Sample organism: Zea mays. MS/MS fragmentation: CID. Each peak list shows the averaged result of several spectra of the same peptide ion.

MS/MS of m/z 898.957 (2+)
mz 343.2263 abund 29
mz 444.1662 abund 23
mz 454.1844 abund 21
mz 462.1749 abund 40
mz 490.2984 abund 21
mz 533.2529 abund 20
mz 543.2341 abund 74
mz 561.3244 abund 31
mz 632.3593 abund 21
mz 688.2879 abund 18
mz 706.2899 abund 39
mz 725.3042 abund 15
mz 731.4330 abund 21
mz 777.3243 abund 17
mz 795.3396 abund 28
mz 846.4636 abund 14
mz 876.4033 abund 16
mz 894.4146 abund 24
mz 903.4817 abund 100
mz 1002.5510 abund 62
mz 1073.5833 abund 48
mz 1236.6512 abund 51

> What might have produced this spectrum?
TSDASVYAVGDVAAFPVK
Confidence in the match: 99%

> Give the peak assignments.
y3 343.2263 | y4 490.2984 | y5 561.3244 | y6 632.3593 | y7 731.4330 | y8 846.4636 | y9 903.4817 | y10 1002.5510 | y11 1073.5833 | y12 1236.6512 | b5 462.1749 | b8 795.3396 | b9 894.4146 | b5-18 444.1662 | b6-18 543.2341 | b7-18 706.2899 | b8-18 777.3243 | b9-18 876.4033

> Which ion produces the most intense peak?
m/z 903.4817, ion y9, the last 9 residues (GDVAAFPVK), charge 1+.